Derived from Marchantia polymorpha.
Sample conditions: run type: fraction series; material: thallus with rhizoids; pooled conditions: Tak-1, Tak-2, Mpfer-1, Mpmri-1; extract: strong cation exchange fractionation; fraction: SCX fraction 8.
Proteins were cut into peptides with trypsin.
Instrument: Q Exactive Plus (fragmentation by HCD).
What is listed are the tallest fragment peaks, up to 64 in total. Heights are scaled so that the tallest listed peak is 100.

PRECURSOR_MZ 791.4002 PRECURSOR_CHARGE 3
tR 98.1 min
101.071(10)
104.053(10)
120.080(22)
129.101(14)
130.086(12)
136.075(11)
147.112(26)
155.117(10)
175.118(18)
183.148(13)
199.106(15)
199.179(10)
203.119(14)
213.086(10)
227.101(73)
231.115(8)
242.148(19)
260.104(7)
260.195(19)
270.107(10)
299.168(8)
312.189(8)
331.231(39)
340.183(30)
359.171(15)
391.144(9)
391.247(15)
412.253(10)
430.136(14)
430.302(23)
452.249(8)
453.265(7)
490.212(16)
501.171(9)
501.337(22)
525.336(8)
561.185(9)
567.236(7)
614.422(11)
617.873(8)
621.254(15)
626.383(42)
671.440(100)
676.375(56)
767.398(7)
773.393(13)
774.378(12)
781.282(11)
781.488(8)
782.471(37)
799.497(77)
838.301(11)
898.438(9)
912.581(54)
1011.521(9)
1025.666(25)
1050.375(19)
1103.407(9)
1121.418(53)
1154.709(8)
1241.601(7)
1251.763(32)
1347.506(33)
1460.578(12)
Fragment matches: y1 at 147.11; y2 at 260.20; y3 at 331.23; y4 at 430.30; y5 at 501.34; y6 at 614.42; y7 at 671.44; y8 at 799.50; y9 at 912.58; y10 at 1025.67; y11 at 1154.71; y12 at 1251.76; y12++ at 626.38; b2 at 231.12; b4 at 359.17; b5 at 490.21; b6 at 621.25; b7 at 781.28; b8 at 838.30; b10 at 1050.38; b11 at 1121.42; b13 at 1347.51; b14 at 1460.58; y1-H2O at 129.10; y1-NH3 at 130.09; y8-NH3 at 782.47; y12-NH3++ at 617.87; b11-H2O at 1103.41; a2 at 203.12; int(PE-CO) at 199.11; int(PD) at 213.09; int(PE) at 227.10; int(IQ) at 242.15; int(MGA) at 260.10; int(GPD) at 270.11; int(IQG) at 299.17; int(PEI) at 340.18; int(MGAM) at 391.14; int(IIQG) at 412.25; int(C[Carbamidomethyl]GPD) at 430.14; int(PEII) at 453.27; Imm-Q at 101.07; Imm-M at 104.05
Assignment: VMGAMMC[Carbamidomethyl]GPDAPEIIQGLAVALK
Match confidence: 99%
Precursor error: +0.7 ppm | Precursor neutral mass: 2371.179 Da